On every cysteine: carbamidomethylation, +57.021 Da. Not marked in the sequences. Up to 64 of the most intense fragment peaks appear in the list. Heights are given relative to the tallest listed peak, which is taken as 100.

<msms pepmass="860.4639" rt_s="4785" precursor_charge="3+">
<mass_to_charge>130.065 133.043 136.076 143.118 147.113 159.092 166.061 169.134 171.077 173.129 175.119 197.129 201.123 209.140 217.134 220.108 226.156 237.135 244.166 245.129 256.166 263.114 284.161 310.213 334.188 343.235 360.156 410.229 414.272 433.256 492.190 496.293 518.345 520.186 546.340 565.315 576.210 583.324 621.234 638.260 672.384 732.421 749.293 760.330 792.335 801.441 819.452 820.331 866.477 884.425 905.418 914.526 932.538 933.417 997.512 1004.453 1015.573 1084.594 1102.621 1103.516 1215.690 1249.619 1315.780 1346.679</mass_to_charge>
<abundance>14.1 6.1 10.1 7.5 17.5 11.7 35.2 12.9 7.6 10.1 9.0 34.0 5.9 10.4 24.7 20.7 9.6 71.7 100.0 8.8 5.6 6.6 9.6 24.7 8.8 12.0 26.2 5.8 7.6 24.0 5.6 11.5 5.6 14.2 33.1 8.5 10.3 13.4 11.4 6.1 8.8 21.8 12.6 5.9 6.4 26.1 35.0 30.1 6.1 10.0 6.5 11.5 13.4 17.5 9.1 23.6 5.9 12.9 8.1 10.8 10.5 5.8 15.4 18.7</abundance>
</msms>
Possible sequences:
1. VHPVIWSLTSLPFDCTQALAVPK | 99%
Mods: only the fixed ones | Molecular formula: C120H187N29O32S | Theoretical neutral mass: 2578.3618 Da | Matched intensity: 68% | Bond coverage: 13 of 22 | Residues the ladder does not order: V1-H2, T9-L11, F13-L19
Fragment annotation:
- y2, 244.166
- b2, 237.135
- b7, 819.452
- int. PV, 197.129
- b5, 546.340
- int. PFD, 360.156
- b7-H2O, 801.441
- int. PVI, 310.213
- b4(2+), 217.134
- b4, 433.256
- b6, 732.421
- y12, 1346.679
- y1, 147.113
- int. PFDC, 520.186
- b8, 932.538
- int. PVIWS, 583.324
- int. PV-CO, 169.134
- int. PFDCTQ, 749.293
- y3, 343.235
- immonium W, 159.092
- int. PVIW, 496.293
- b8-H2O, 914.526
- int. PFDCT, 621.234
- b11-H2O, 1215.690
- a2, 209.140
- int. SL-CO, 173.129
- y2-H2O, 226.156
- int. PF, 245.129
- b3, 334.188
- y4, 414.272
- immonium C(cam), 133.043
- int. SL, 201.123
- b9-H2O, 1015.573
- b7(2+), 410.229
- y11, 1249.619
- int. ALA, 256.166
- a5, 518.345

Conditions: Source organism: Homo sapiens. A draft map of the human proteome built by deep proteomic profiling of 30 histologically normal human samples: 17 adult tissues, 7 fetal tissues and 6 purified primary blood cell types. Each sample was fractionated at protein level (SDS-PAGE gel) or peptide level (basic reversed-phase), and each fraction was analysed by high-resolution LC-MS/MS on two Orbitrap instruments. Conditions of this sample: clinical group: histologically normal; time: fetal; material: gut; extract: SDS-PAGE gel protein fractionation; method: gel fractionation, LTQ Orbitrap Velos; fraction: 04. Cleaved with trypsin. The fragments were produced by HCD.